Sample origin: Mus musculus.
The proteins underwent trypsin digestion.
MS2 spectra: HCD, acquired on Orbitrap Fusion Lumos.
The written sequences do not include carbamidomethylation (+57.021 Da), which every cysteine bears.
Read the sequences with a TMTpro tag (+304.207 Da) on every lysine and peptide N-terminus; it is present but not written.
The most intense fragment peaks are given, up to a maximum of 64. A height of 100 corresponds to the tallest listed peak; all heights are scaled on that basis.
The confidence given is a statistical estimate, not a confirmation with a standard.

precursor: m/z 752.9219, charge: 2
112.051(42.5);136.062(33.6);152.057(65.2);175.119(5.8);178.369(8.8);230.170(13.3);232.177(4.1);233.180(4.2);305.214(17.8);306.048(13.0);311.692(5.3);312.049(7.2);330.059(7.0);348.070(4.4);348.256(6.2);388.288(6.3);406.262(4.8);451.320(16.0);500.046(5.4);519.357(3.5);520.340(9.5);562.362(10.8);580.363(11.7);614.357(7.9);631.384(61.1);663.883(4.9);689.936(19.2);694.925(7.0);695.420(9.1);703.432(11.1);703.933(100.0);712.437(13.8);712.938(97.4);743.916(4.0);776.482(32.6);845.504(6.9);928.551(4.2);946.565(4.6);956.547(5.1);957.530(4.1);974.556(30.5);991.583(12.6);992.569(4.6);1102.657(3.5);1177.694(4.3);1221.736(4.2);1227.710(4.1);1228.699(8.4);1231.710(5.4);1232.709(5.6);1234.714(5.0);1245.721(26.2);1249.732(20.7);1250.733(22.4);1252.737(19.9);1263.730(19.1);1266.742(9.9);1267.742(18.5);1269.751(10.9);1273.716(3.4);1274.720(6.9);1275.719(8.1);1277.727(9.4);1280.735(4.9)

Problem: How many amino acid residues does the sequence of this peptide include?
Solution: Residues: 7.

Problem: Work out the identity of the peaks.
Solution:
305.214: intact tag
406.262: b1+
451.320: y1+
562.362: b2+
580.363: y2+
631.384: b3-H3PO4+
703.933: prec-H3PO4++
743.916: prec-H2O++
776.482: y4+
845.504: y5-H3PO4+
956.547: b6-H3PO4+

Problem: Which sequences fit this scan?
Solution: TRS[Phospho]PVEK (98%)

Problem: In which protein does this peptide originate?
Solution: Peptidyl-prolyl cis-trans isomerase G (Ppig, A2AR02), residues 712 to 718.

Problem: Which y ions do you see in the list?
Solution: y1, y2 and y4.

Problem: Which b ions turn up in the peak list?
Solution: b1 and b2.

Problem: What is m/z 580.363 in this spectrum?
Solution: m/z 580.363 represents y2+, namely the last 2 residues (EK), charge 1+.